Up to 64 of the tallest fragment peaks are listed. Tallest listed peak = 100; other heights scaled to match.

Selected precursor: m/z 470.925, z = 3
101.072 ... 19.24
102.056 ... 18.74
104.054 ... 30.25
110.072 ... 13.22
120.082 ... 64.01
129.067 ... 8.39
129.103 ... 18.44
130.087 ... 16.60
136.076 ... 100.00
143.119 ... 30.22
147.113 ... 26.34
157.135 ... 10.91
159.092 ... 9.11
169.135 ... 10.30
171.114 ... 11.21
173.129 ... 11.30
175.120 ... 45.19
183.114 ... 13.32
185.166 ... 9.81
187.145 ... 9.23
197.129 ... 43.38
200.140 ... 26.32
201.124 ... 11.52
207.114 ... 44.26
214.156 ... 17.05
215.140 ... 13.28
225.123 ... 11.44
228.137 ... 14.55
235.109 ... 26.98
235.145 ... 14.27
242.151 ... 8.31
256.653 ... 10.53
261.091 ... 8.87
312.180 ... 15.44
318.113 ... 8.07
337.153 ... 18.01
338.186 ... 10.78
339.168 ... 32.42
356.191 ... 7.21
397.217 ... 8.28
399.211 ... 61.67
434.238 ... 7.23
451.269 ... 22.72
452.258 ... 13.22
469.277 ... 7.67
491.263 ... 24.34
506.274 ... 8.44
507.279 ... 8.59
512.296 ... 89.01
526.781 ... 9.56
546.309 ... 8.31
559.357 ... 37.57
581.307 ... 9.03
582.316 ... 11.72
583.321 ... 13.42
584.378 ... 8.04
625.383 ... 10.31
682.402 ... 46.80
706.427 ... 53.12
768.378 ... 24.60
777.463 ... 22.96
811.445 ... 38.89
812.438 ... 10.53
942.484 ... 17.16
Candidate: QLNLMEGILSHR
Reliability: very high
Modifications: none; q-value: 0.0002; From protein: Uncharacterized protein (A0A3Q2GVX6); Protein positions: 162-173; Taxon: Equus caballus; Measured neutral mass: 1409.753 Da; Stretches of unproven order: Q1-L2
Peak assignments:
101.072 ... 19.24 <a1>
102.056 ... 18.74 <Imm-E>
104.054 ... 30.25 <Imm-M>
110.072 ... 13.22 <Imm-H>
120.082 ... 64.01 <none>
129.067 ... 8.39 <none>
129.103 ... 18.44 <none>
130.087 ... 16.60 <none>
136.076 ... 100.00 <none>
143.119 ... 30.22 <int(GI-CO)>
147.113 ... 26.34 <none>
157.135 ... 10.91 <none>
159.092 ... 9.11 <none>
169.135 ... 10.30 <none>
171.114 ... 11.21 <int(GI)>
173.129 ... 11.30 <int(LS-CO)>
175.120 ... 45.19 <y1>
183.114 ... 13.32 <int(LS-H2O)>
185.166 ... 9.81 <none>
187.145 ... 9.23 <none>
197.129 ... 43.38 <none>
200.140 ... 26.32 <int(LN-CO)>
201.124 ... 11.52 <int(LS)>
207.114 ... 44.26 <none>
214.156 ... 17.05 <a2>
215.140 ... 13.28 <none>
225.123 ... 11.44 <b2-NH3>
228.137 ... 14.55 <int(LN)>
235.109 ... 26.98 <none>
235.145 ... 14.27 <none>
242.151 ... 8.31 <b2>
256.653 ... 10.53 <y4++>
261.091 ... 8.87 <int(ME)>
312.180 ... 15.44 <y2>
318.113 ... 8.07 <int(MEG)>
337.153 ... 18.01 <none>
338.186 ... 10.78 <b3-H2O>
339.168 ... 32.42 <b3-NH3>
356.191 ... 7.21 <b3>
397.217 ... 8.28 <y7-H2O++>
399.211 ... 61.67 <y3>
434.238 ... 7.23 <none>
451.269 ... 22.72 <b4-H2O>
452.258 ... 13.22 <b4-NH3>
469.277 ... 7.67 <b4>
491.263 ... 24.34 <none>
506.274 ... 8.44 <none>
507.279 ... 8.59 <none>
512.296 ... 89.01 <y4>
526.781 ... 9.56 <none>
546.309 ... 8.31 <none>
559.357 ... 37.57 <none>
581.307 ... 9.03 <none>
582.316 ... 11.72 <b5-H2O>
583.321 ... 13.42 <none>
584.378 ... 8.04 <none>
625.383 ... 10.31 <y5>
682.402 ... 46.80 <y6>
706.427 ... 53.12 <none>
768.378 ... 24.60 <b7-H2O>
777.463 ... 22.96 <none>
811.445 ... 38.89 <y7>
812.438 ... 10.53 <none>
942.484 ... 17.16 <y8>

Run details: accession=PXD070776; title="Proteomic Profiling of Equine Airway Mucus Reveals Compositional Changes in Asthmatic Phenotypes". The origin of the sample is Equus caballus. Recorded for this sample: material: airway mucus from bronchoalveolar lavage fluid; extract: Alcian Blue precipitated mucus pellet, FASP tryptic digest. The peptides come from proteins digested with trypsin. Spectra were recorded on Q Exactive HF using HCD fragmentation.